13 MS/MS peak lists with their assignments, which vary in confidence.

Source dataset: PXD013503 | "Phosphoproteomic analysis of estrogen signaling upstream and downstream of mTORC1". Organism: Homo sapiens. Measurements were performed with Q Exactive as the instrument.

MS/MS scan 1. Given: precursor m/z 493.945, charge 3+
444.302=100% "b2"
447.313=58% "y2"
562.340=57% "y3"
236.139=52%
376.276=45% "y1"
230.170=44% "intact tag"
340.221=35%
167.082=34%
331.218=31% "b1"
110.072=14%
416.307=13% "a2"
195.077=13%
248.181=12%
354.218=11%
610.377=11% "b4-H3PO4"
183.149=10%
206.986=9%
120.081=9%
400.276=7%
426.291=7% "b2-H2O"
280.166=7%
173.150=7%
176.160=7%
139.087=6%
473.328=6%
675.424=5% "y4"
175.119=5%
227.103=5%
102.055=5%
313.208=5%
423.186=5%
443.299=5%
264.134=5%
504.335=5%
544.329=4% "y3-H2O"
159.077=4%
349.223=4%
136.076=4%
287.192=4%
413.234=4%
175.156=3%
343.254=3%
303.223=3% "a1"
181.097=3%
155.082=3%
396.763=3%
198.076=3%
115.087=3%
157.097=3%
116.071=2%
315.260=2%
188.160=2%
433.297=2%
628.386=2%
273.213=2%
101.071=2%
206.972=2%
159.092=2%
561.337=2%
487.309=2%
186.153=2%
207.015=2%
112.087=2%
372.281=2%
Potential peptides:
#1 [TMT6plex]-TLPS[Phospho]PIDAK[TMT6plex] 0.99
Formula: C58[13C]8H113N12[15N]2O21P
Explained intensity: 52%
Residues whose order the peaks leave open: P3-P5

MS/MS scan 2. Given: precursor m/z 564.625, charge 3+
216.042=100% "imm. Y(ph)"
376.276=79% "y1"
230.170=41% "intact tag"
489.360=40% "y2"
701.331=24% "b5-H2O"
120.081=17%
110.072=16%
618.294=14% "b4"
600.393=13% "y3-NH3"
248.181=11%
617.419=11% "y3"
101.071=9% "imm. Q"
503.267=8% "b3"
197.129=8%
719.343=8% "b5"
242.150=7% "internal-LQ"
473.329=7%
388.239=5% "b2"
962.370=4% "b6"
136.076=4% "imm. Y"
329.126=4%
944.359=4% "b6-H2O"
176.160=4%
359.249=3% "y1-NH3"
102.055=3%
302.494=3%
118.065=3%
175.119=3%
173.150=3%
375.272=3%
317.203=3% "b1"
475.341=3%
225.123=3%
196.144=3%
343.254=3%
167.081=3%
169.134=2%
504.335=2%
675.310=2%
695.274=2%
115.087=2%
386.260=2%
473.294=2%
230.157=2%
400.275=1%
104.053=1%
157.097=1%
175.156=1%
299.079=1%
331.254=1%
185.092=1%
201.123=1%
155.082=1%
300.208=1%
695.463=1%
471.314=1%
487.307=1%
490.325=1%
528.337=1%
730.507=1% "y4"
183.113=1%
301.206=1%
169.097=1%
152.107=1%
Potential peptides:
#1 [TMT6plex]-SADDTY[Phospho]LQLK[TMT6plex] 0.90
#2 [TMT6plex]-SADDT[Phospho]YLQLK[TMT6plex] 0.05
Formula: C66[13C]8H121N14[15N]2O26P
Explained intensity: 73%
Residues whose order the peaks leave open: none

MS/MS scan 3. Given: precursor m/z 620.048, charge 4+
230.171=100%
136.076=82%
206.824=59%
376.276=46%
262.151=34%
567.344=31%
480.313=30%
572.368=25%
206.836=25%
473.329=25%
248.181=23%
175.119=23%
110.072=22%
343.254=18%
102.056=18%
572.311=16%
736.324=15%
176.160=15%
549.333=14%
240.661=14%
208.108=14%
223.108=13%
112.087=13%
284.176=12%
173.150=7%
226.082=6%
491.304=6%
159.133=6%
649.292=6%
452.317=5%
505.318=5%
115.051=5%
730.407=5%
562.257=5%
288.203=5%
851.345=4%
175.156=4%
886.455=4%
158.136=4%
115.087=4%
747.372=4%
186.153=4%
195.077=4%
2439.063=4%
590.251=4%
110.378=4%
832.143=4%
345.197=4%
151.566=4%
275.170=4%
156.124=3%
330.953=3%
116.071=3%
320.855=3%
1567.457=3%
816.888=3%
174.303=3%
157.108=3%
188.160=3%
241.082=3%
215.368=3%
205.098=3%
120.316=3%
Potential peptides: none found

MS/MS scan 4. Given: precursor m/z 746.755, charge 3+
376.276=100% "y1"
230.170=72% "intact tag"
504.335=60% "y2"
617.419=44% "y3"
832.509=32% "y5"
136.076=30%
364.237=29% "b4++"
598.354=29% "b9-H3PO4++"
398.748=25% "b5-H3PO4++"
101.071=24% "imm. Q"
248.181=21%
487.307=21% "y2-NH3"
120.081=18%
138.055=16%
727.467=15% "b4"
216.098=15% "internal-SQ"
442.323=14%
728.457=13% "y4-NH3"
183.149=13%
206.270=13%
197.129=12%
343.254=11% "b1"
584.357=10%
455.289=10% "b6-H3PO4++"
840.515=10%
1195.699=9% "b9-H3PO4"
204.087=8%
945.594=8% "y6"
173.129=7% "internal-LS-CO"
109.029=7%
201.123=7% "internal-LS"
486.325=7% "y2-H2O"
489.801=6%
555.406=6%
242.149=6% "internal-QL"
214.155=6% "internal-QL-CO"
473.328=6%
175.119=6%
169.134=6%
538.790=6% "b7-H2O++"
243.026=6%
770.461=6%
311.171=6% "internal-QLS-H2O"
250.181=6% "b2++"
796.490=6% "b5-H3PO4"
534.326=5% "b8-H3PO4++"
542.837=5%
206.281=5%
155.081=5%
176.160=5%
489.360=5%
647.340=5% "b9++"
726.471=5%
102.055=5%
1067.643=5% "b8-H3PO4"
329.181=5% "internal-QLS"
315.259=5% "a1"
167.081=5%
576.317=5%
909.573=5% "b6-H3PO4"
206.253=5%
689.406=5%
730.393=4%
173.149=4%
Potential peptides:
#1 [TMT6plex]-IRIDS[Phospho]LSAQLSQLQK[TMT6plex] 0.99
Formula: C89[13C]8H171N24[15N]2O31P
Explained intensity: 69%
Residues whose order the peaks leave open: I3-D4, S5-Q9, S11-Q12

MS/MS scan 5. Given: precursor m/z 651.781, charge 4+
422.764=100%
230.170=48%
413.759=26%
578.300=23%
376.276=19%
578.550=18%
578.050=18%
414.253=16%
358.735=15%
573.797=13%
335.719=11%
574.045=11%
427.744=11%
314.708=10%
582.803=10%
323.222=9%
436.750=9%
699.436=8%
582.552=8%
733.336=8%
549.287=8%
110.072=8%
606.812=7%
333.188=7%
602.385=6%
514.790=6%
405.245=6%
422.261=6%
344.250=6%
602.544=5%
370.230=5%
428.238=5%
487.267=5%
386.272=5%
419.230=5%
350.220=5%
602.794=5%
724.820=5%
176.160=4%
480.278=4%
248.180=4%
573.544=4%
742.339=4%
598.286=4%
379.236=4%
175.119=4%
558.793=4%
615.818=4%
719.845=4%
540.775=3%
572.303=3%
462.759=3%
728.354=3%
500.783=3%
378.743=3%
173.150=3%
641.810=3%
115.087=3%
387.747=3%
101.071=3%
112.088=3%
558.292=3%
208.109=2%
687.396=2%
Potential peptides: unknown

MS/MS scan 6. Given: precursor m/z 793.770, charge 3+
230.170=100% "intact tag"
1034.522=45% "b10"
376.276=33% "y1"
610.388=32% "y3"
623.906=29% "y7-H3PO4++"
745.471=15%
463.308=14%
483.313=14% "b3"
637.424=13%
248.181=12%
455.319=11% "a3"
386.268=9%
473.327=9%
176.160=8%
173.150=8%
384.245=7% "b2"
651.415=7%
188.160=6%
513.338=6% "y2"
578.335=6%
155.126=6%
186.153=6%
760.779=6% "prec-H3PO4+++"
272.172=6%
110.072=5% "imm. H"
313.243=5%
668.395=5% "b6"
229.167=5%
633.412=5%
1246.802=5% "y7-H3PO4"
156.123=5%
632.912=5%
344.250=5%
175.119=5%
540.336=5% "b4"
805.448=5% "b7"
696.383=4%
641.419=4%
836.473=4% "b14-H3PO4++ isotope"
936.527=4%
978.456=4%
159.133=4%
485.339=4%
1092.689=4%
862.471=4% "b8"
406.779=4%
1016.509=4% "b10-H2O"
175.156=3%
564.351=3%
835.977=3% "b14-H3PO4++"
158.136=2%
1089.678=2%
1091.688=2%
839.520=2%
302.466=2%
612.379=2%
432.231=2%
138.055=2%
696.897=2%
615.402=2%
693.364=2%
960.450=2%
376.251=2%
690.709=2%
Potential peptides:
#1 [TMT6plex]-PGVGAGHGGDPK[TMT6plex]LS[Phospho]PHK[TMT6plex] as its M+1 isotope 0.99
Formula: C94[13C]12H172N26[15N]3O30P
Explained intensity: 59%
Residues whose order the peaks leave open: P1-G2, A5-G6, G9-D10, P11-S14

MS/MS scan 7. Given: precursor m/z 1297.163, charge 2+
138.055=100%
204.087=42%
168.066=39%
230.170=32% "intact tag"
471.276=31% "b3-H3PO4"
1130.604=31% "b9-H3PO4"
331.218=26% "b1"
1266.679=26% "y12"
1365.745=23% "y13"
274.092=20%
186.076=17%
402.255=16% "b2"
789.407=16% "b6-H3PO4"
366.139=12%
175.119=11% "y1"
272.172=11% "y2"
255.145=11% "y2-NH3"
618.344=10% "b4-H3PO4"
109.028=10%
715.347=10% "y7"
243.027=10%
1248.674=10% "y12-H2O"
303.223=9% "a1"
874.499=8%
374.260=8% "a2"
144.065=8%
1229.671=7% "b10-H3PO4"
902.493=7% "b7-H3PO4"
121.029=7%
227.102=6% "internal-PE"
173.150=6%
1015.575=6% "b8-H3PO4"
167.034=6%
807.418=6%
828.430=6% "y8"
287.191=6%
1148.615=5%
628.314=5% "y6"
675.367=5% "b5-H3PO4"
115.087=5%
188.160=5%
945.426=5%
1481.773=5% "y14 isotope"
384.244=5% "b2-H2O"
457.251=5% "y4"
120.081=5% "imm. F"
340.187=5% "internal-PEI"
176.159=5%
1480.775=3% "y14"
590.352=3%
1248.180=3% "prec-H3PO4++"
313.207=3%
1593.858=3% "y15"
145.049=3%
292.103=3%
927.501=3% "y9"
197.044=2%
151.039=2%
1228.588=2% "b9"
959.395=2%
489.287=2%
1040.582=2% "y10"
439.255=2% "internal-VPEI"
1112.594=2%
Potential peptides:
#1 [TMT6plex]-TAS[Phospho]FGNILDVPEIVISGNGQPR 0.98
Formula: C108[13C]4H183N29[15N]O38P
Explained intensity: 51%
Residues whose order the peaks leave open: S3-I7, P11-E12, G17-N18, G19-Q20

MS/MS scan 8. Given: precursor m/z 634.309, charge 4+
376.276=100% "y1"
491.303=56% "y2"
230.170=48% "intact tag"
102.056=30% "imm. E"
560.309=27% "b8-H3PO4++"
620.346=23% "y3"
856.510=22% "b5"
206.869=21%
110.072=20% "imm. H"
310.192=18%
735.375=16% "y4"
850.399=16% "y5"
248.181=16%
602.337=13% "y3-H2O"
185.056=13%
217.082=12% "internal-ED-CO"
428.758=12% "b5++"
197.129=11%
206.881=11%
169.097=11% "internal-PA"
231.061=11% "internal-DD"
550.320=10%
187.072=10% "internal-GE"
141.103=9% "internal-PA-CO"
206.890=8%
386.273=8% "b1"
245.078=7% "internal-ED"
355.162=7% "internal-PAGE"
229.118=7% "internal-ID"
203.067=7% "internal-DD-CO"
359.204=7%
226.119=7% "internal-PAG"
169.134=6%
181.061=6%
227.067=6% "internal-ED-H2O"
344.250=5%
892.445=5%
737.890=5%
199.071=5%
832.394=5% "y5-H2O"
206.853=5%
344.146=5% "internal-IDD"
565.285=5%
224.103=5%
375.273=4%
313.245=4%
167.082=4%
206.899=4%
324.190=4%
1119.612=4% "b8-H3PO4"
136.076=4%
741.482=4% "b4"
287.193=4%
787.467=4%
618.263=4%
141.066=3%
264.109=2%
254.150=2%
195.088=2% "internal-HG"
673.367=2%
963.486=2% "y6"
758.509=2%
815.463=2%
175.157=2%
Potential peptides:
#1 [TMT6plex]-RILEDHGS[Phospho]PAGEIDDEDK[TMT6plex] 0.99
Formula: C98[13C]8H171N26[15N]2O41P
Explained intensity: 70%
Residues whose order the peaks leave open: I2-E4, H6-E12

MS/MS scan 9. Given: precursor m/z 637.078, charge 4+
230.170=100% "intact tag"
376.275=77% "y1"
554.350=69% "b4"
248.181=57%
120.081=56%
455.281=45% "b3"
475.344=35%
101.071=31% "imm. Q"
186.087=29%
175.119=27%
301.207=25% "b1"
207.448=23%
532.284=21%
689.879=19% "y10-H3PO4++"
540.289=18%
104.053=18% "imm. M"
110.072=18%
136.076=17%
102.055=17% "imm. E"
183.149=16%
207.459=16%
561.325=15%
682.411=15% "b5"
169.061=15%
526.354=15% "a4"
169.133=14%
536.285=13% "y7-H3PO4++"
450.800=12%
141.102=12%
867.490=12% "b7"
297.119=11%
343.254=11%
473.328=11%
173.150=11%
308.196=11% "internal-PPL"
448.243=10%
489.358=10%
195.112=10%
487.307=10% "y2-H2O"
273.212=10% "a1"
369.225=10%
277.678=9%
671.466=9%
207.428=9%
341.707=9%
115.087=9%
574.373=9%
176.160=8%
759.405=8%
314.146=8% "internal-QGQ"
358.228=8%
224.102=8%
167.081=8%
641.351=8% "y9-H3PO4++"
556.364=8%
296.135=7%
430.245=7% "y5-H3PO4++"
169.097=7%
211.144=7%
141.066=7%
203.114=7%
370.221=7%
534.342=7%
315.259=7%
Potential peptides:
#1 [TMT6plex]-APGVQGQMAPPLPDS[Phospho]EREK[TMT6plex] 0.99
Formula: C101[13C]8H180N27[15N]2O36PS
Explained intensity: 44%
Residues whose order the peaks leave open: P2-G3, G6-Q7, M8-E18

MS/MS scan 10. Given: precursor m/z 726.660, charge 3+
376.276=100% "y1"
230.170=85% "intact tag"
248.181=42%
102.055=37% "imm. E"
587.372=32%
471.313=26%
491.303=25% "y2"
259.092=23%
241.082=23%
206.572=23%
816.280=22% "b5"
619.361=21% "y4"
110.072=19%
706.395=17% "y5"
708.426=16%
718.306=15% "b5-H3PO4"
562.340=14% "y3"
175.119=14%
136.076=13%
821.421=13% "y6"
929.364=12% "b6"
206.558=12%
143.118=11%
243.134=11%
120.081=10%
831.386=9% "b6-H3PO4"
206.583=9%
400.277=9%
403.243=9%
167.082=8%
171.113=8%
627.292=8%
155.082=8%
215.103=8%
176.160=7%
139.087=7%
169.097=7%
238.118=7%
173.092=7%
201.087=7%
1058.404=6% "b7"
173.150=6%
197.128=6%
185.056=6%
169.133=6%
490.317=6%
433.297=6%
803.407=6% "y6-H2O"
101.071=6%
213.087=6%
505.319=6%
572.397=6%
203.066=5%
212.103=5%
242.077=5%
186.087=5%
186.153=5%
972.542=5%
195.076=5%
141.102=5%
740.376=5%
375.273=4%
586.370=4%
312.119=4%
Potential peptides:
#1 [TMT6plex]-SGC[Carbamidomethyl]S[Phospho]DLEEAVDSGADK[TMT6plex] 0.85
#2 [TMT6plex]-S[Phospho]GC[Carbamidomethyl]SDLEEAVDSGADK[TMT6plex] 0.15
Formula: C79[13C]8H143N20[15N]2O38PS
Explained intensity: 43%
Residues whose order the peaks leave open: S1-D5, E8-V10

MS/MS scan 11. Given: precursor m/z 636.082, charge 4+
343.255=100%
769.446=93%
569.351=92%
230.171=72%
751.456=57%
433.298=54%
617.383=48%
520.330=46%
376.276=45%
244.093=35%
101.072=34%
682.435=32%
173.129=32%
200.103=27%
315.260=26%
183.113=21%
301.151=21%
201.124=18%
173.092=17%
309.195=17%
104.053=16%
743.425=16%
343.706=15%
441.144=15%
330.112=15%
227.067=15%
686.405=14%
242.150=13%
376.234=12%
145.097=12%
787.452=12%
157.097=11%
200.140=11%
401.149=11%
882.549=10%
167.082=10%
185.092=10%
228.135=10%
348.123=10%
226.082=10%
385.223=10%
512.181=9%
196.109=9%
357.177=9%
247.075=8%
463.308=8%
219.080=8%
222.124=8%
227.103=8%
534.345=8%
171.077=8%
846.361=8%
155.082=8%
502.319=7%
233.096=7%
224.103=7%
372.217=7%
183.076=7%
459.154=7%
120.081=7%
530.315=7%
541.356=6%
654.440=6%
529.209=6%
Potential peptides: no peptide assigned

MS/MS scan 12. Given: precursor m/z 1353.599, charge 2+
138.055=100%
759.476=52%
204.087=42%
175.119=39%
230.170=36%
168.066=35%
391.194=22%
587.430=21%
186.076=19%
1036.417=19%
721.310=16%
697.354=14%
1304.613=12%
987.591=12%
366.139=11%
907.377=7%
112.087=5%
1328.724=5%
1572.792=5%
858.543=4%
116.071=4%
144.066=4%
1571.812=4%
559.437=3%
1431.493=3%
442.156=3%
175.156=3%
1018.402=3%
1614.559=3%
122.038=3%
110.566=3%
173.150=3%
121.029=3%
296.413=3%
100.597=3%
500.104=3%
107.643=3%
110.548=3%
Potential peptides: none found

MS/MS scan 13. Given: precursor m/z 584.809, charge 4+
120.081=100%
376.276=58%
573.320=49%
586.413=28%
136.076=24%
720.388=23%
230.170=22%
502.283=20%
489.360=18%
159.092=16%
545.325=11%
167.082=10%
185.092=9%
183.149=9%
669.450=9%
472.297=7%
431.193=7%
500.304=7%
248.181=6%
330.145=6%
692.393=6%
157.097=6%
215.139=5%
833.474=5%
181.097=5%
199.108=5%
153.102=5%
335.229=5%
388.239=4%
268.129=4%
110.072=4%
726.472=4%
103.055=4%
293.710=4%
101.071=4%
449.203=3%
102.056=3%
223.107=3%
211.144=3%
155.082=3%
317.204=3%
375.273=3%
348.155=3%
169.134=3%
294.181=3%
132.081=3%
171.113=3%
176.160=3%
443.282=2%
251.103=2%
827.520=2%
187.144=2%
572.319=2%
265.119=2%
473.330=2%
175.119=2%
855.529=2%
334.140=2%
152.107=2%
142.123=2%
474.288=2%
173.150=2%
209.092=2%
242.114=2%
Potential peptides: no peptide assigned